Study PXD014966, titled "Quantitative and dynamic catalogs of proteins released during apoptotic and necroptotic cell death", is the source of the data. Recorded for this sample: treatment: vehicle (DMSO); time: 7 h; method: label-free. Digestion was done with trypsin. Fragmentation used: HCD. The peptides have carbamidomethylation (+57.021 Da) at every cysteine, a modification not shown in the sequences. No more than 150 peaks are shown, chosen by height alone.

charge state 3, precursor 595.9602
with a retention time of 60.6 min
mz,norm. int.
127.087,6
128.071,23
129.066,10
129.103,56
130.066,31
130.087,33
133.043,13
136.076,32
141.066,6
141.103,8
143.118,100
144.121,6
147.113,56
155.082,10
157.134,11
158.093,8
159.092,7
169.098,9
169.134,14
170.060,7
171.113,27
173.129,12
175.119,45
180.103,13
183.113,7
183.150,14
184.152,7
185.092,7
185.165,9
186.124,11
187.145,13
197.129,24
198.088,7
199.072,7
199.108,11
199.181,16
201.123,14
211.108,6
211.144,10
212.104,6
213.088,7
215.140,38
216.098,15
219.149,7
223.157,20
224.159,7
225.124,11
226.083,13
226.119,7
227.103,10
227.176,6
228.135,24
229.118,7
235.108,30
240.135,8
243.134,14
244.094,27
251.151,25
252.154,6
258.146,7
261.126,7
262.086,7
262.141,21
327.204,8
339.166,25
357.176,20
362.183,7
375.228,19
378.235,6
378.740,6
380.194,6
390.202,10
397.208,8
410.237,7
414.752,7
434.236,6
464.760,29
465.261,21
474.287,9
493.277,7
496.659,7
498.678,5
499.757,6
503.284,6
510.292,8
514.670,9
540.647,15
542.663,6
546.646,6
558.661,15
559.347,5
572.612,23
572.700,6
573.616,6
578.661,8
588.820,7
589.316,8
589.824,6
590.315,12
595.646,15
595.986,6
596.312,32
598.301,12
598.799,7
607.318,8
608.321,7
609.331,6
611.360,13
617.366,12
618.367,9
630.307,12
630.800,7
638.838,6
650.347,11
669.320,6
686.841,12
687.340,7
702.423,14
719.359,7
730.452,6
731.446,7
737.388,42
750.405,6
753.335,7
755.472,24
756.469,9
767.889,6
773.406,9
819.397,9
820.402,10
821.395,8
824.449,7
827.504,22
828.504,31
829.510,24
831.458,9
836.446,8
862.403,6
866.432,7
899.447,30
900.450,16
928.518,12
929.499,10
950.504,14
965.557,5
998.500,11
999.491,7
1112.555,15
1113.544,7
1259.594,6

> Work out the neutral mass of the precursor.
1784.859 Da, from (m/z − 1.00728) × 3.

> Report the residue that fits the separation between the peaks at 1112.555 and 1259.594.
The gap comes to 147.039. The residue that fits is methionine (M) with oxidation, residue mass 147.035.

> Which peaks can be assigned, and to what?
129.103 = y1-H2O; 130.087 = y1-NH3; 133.043 = imm(C(cam)); 143.118 = a2; 144.121 = a2 13C; 147.113 = y1; 171.113 = b2; 262.141 = y2; 339.166 = internal LNE-H2O; 357.176 = internal LNE; 375.228 = y3; 474.287 = y4; 499.757 = y8 2+; 598.301 = y10-CH4SO 2+; 598.799 = y10-CH4SO 2+ 13C; 611.360 = y5; 630.307 = y10 2+; 686.841 = y11 2+; 687.340 = y11 2+ 13C; 899.447 = y7; 900.450 = y7 13C; 998.500 = y8; 1112.555 = y9; 1259.594 = y10

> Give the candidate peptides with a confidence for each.
1) GLNELM(+15.99)NVCQHVLDK, high, 99%
Probably mixed in: HLEINPDHPIVETLR, charge 3, m/z 594.99; its peaks: 175.119 = y1; 251.151 = b2; 380.194 = b3; 493.277 = b4; 607.318 = b5; 617.366 = y5; 730.452 = y6; 819.397 = b7; 827.504 = y7